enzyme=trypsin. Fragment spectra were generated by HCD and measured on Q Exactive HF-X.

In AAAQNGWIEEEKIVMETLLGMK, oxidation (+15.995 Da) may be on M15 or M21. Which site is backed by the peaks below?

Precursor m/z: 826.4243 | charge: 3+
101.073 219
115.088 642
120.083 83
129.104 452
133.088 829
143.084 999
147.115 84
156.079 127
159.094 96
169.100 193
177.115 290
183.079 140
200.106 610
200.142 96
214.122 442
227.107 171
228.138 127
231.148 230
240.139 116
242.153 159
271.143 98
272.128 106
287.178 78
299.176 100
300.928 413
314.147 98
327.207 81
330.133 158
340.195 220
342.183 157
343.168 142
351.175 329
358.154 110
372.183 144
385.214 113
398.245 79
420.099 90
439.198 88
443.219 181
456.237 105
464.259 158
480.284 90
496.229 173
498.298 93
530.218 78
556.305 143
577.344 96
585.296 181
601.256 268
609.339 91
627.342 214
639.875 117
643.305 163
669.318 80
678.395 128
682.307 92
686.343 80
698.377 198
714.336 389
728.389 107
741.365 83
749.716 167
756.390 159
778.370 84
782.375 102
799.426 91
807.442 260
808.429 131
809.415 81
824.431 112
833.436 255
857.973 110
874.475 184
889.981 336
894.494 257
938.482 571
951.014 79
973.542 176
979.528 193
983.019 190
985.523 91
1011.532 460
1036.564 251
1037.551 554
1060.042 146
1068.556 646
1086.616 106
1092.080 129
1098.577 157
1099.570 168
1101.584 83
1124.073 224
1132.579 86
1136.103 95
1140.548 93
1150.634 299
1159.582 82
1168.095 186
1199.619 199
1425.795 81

Modification site M21, peptide AAAQNGWIEEEKIVMETLLGM[Oxidation]K. On the basis of y3 at 351.175, y4 at 464.259 and y7 at 807.442, the site that fits is M21, not M15.

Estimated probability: 90%
Annotation:
147.115,y1
351.175,y3
464.259,y4
577.344,y5
678.395,y6
807.442,y7
938.482,y8
1037.551,y9
1150.634,y10
639.875,y11^2
833.436,y14^2
889.981,y15^2
983.019,y16^2
1011.532,y17^2
1068.556,y18^2
1132.579,y19^2
1168.095,y20^2
143.084,b2
214.122,b3
342.183,b4
129.104,y1-H2O
287.178,y3-CH4SO
824.431,y14-H2O^2
979.528,y17-CH4SO^2
1060.042,y18-NH3^2
1124.073,y19-NH3^2
1136.103,y20-CH4SO^2
1159.582,y20-NH3^2
439.198,b5-NH3
496.229,b6-NH3
682.307,b7-NH3
115.088,a2
271.143,internal-AAQ
358.154,internal-NGW
372.183,internal-IEE
101.073,immonium Q
159.094,immonium W